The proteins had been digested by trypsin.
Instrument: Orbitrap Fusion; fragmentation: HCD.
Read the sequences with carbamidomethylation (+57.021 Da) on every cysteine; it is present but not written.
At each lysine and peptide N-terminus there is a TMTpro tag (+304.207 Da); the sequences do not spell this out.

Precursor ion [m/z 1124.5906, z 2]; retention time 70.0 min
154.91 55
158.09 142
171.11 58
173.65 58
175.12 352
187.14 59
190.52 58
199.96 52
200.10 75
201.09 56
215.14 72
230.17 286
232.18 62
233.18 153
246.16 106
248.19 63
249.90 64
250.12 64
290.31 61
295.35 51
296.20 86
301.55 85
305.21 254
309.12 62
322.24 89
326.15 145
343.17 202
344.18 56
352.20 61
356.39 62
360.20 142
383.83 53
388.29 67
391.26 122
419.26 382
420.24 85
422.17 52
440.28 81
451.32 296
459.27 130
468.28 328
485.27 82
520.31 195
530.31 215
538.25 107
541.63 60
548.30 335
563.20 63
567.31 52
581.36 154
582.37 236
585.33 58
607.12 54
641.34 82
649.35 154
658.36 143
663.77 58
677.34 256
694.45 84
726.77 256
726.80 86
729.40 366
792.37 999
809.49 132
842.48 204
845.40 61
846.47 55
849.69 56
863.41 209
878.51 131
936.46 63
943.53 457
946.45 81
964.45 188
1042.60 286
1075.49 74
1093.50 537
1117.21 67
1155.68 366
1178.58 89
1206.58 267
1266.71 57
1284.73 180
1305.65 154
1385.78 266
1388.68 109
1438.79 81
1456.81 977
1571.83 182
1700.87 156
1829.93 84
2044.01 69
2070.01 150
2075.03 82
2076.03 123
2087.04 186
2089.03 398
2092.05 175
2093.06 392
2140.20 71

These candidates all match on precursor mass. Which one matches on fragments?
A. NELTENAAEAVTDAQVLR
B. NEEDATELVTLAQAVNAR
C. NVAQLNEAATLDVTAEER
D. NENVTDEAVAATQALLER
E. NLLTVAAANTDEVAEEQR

B = NEEDATELVTLAQAVNAR. How many b and y ions does each candidate match? 5 for A, 26 for B, 3 for C, 5 for D and 3 for E.

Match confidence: confident, 99%
Assignments: {"y1-17": 158.09, "internal AV": 171.11, "y1": 175.12, "internal TL-28": 187.14, "internal AQ": 200.10, "internal TL": 215.14, "y2": 246.16, "whole tag": 305.21, "y3-17": 343.17, "internal TEL": 344.18, "y3": 360.20, "a1": 391.26, "b1": 419.26, "y4": 459.27, "a2": 520.31, "y5": 530.31, "b2": 548.30, "y6-17": 641.34, "a3": 649.35, "y6": 658.36, "b3": 677.34, "y7": 729.40, "b4": 792.37, "y8": 842.48, "b5-18": 845.40, "b5": 863.41, "a6": 936.46, "y9": 943.53, "b6-18": 946.45, "b6": 964.45, "y10": 1042.60, "b7-18": 1075.49, "b7": 1093.50, "y11": 1155.68, "a8": 1178.58, "b8": 1206.58, "y12-18": 1266.71, "y12": 1284.73, "b9": 1305.65, "y13": 1385.78, "b10-18": 1388.68, "y14-18": 1438.79, "y14": 1456.81, "y15": 1571.83, "y16": 1700.87, "y17": 1829.93}